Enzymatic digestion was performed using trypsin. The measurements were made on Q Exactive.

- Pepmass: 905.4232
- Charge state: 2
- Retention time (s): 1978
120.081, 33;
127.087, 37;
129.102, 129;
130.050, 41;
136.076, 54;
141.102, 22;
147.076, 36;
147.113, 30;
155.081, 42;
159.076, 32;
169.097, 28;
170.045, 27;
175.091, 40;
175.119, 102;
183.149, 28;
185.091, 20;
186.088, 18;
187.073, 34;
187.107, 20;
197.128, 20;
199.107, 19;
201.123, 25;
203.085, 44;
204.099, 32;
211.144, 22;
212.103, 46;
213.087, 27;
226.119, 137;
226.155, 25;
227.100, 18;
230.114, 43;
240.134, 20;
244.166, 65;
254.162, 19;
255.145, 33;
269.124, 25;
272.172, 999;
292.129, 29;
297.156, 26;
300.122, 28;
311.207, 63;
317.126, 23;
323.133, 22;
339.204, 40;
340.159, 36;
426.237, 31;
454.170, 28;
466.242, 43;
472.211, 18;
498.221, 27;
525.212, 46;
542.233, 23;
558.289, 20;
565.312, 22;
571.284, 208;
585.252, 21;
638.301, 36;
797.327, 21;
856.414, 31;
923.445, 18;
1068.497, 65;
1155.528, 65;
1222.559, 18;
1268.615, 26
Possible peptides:
1. AMNPGAISPDVADPSDPR (0.99)
Calculated mass: 1808.8363 Da
Error: -2.5 ppm
Matched intensity: 67%
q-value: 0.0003
Source protein: Uncharacterized protein (AA0117_g6356, A0A177DB03)
Location: 142-159
Observed mass: 1808.832 Da
Stretches of unproven order: A1-M2, P4-A6, P9-D10, V11-D13, P14-D16
Fragment assignments: 175.119 is y1, 272.172 is y2, 571.284 is y5, 856.414 is y8, 1068.497 is y10, 1155.528 is y11, 1268.615 is y12, 203.085 is b2, 317.126 is b3, 254.162 is y2-H2O, 255.145 is y2-NH3, 525.212 is b6-NH3, 638.301 is b7-NH3, 175.091 is a2, 127.087 is internal-PG-CO, 155.081 is internal-PG, 159.076 is internal-AD-CO, 185.091 is internal-SP, 187.073 is internal-AD, 201.123 is internal-IS, 212.103 is internal-NP, 213.087 is internal-PD, 226.119 is internal-PGA, 269.124 is internal-NPG, 339.204 is internal-PGAI, 340.159 is internal-NPGA, 426.237 is internal-PGAIS, 498.221 is internal-PDVAD